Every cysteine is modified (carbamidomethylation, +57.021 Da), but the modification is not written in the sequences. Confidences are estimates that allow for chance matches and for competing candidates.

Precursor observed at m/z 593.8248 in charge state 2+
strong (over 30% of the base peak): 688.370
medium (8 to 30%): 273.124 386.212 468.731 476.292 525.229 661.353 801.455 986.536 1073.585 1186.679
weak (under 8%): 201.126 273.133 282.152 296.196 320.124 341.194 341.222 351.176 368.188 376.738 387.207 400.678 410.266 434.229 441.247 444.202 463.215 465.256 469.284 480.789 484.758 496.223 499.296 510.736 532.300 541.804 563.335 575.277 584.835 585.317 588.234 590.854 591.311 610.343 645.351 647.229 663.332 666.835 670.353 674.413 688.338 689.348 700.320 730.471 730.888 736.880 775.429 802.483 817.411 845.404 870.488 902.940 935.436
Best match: ISGQIPDSLTR
Confidence: 0.99
PTMs: none
Elemental formula: C50H87N15O18
Calculated monoisotopic mass: 1185.6354 Da
Cleavages seen: 7 of 10
Source protein: Leucine-rich repeat-containing N-terminal plant-type domain-containing protein (At5g12940, A0A5S9Y5U7)
Residues: 218-228
Measured neutral mass: 1185.635 Da
Stretches of unproven order: S8-R11
Peak assignments: {"201.126": "b2", "273.124": "int(SGQ)", "368.188": "b4-H2O", "386.212": "b4", "465.256": "y8²⁺", "476.292": "y4", "484.758": "y9-H2O²⁺", "499.296": "b5", "584.835": "parent-H2O²⁺", "585.317": "parent-NH3²⁺", "591.311": "y5", "670.353": "y6-H2O", "688.370": "y6", "801.455": "y7", "986.536": "y9", "1073.585": "y10"}

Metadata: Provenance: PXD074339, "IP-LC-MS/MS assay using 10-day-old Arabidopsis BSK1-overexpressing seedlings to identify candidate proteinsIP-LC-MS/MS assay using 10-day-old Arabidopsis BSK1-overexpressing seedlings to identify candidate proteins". Source organism: Arabidopsis thaliana. Digestion protease: trypsin. Acquired on timsTOF Pro with CID.